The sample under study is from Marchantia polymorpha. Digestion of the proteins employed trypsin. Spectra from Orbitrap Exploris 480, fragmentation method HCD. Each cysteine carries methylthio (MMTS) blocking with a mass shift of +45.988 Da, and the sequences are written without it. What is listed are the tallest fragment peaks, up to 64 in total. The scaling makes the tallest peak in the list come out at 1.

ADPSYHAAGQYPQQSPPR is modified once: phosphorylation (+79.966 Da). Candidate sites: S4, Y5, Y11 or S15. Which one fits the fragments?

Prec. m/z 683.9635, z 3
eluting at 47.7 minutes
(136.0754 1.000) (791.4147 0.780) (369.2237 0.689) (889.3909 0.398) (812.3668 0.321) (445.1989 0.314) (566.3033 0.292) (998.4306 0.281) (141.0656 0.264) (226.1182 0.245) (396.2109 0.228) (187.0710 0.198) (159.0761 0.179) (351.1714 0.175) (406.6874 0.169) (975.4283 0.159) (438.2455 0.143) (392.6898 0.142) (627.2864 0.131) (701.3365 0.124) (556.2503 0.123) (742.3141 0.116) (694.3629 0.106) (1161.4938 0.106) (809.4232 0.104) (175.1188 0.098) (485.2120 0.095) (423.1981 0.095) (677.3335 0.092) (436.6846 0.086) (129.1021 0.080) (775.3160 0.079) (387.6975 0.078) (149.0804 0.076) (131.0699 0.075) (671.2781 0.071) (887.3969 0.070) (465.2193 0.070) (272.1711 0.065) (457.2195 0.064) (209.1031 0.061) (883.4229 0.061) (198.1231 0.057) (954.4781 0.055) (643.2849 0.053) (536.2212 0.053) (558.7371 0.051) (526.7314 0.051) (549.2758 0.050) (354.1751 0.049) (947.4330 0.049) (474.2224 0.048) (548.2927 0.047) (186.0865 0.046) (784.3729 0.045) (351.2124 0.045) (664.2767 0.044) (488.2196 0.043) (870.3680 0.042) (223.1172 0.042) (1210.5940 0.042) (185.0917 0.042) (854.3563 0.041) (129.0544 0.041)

The peptide is ADPSYHAAGQYPQQS[Phospho]PPR; the site is S15. The assignment to S15 agrees with y7++ at 445.1989, y7+ at 889.3909 and b11+ at 1161.4938, while the assignment to Y11 does not. Placement on S15 fits y7++ at 445.1989, y7+ at 889.3909 and b10+ at 998.4306; placement on Y5 does not. The ions y7++ at 445.1989, b7+ at 742.3141 and b10+ at 998.4306 fit S15 and not S4.

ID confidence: 0.99
Labelled peaks:
y1+	175.1188
y2+	272.1711
y3+	369.2237
y4+	536.2212
y5+	664.2767
y7+	889.3909
y7++	445.1989
y8++	526.7314
b2+	187.0710
b6+	671.2781
b7+	742.3141
b9+	870.3680
b10+	998.4306
b11+	1161.4938
y3-H2O+	351.2124
y4-H3PO4+	438.2455
y5-H3PO4+	566.3033
y6-H3PO4+	694.3629
y6-NH3+	775.3160
y7-H3PO4+	791.4147
y7-H3PO4++	396.2109
y7-NH3++	436.6846
y8-H3PO4+	954.4781
y11-H3PO4+	1210.5940
y16-H3PO4++	883.4229
a2+	159.0761
a6+	643.2849
int. PS	185.0917
int. GQ	186.0865
int. PQ-CO	198.1231
int. HA	209.1031
int. PQ	226.1182
int. PQQ	354.1751
int. PSYH	485.2120
int. PSYHA	556.2503
int. PSYHAA	627.2864
imm. Y	136.0754